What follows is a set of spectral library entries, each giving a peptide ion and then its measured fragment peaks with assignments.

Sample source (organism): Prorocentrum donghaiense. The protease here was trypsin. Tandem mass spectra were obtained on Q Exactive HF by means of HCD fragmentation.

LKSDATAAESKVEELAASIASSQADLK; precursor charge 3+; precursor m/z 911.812
101.274 (I=16),
101.282 (I=8),
120.081 (I=16),
129.102 (I=100) = y1-H2O,
130.086 (I=8) = y1-NH3,
136.075 (I=15),
147.112 (I=15) = y1,
159.092 (I=10),
175.119 (I=12),
185.128 (I=8) = LA internal,
187.144 (I=7),
201.123 (I=18) = SI internal,
215.139 (I=11),
216.134 (I=7) = KS internal,
229.118 (I=16) = VE internal,
242.186 (I=21) = b2,
260.197 (I=17) = y2,
272.170 (I=8),
375.225 (I=7) = y3,
446.261 (I=8) = y4,
457.227 (I=9),
515.286 (I=6) = b5,
588.360 (I=6),
600.338 (I=7),
661.354 (I=10) = y6,
687.369 (I=8) = b7,
737.390 (I=8),
748.382 (I=23) = y7,
758.405 (I=9) = b8,
787.410 (I=6),
819.419 (I=40) = y8,
887.446 (I=9) = b9,
893.487 (I=7),
894.478 (I=16),
932.504 (I=15) = y9,
981.449 (I=7),
1001.542 (I=9),
1019.532 (I=28) = y10,
1090.572 (I=24) = y11,
1161.610 (I=18) = y12
Conf.: 0.99

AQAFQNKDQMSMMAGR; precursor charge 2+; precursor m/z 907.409
101.071 (I=15) = Imm-Q,
120.081 (I=21) = Imm-F,
129.102 (I=13),
147.112 (I=5),
175.119 (I=22) = y1,
183.076 (I=20) = b2-NH3,
191.117 (I=5) = AF-CO internal,
200.083 (I=4),
200.103 (I=100) = b2,
219.112 (I=5) = AF internal,
226.118 (I=11),
232.139 (I=20) = y2,
243.109 (I=5) = QN internal,
243.144 (I=8) = a3,
271.139 (I=82) = b3,
276.133 (I=14) = FQ internal,
301.186 (I=4),
303.177 (I=25) = y3,
337.150 (I=4),
347.171 (I=14) = QAF internal,
390.216 (I=7),
418.207 (I=12) = b4,
434.218 (I=23) = y4,
565.257 (I=10) = y5,
652.293 (I=29) = y6,
783.333 (I=19) = y7,
889.497 (I=6),
890.442 (I=12),
894.359 (I=5) = y8-NH3,
911.385 (I=46) = y8,
940.502 (I=12),
1009.397 (I=5) = y9-NH3,
1026.413 (I=61) = y9,
1154.511 (I=31) = y10,
1251.514 (I=10) = y11-NH3,
1268.552 (I=49) = y11,
1379.583 (I=13) = y12-NH3,
1396.606 (I=21) = y12,
1543.668 (I=12) = y13,
1614.709 (I=13) = y14
Conf.: 0.99